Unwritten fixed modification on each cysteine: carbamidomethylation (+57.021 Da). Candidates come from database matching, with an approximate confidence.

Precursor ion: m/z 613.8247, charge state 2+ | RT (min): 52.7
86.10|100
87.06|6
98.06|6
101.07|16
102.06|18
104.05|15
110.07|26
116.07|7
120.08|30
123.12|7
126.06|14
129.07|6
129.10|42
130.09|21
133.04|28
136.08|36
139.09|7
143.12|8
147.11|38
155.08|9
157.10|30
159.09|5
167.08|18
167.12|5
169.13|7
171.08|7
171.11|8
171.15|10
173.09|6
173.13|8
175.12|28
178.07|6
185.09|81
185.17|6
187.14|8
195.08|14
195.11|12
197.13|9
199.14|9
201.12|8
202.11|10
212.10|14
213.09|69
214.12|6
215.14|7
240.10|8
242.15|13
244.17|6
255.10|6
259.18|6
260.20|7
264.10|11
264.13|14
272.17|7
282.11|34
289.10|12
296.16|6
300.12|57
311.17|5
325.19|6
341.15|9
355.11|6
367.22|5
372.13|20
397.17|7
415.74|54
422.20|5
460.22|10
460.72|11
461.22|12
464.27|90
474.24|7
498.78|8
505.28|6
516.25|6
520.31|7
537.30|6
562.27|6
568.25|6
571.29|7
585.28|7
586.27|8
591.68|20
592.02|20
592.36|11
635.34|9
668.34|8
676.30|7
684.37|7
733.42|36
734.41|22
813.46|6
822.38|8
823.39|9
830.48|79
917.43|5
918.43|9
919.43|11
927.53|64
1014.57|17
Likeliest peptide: DPSPPPVNYIK
Confidence: near certain, 99%
Other possibilities: nothing close
Matched intensity: 57%
Bond coverage: 7 of 10
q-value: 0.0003
From protein: Inositol 2-dehydrogenase (Esi_0022_0162, D8LIK6)
Protein positions: 156-166
Organism: Ectocarpus siliculosus
Order not fixed by the main ion series: D1-P2, P6-V7, N8-Y9
Explained peaks: 147.11 [y1], 260.20 [y2], 537.30 [y4], 733.42 [y6], 367.22 [y6 2+], 830.48 [y7], 415.74 [y7 2+], 927.53 [y8], 464.27 [y8 2+], 1014.57 [y9], 213.09 [b2], 300.12 [b3], 397.17 [b4], 129.10 [y1-H2O], 130.09 [y1-NH3], 813.46 [y7-NH3], 498.78 [y9-H2O 2+], 195.08 [b2-H2O], 282.11 [b3-H2O], 185.09 [a2], 167.12 [PP-CO internal], 169.13 [PV-CO internal], 195.11 [PP internal], 197.13 [PV internal], 214.12 [VN internal], 311.17 [PVN internal], 474.24 [PVNY internal], 571.29 [PPVNY internal], 668.34 [PPPVNY internal], 684.37 [PPVNYI internal], 86.10 [immonium L/I], 87.06 [immonium N], 136.08 [immonium Y]

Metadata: Sample from Ectocarpus siliculosus. Conditions of this sample: strain: Ec32; material: histones from isolated nuclei; extract: acid-extracted histones, SDS-PAGE gel band, protease digest. Protease used: trypsin. Fragmentation by HCD; spectra measured on Q Exactive HF-X.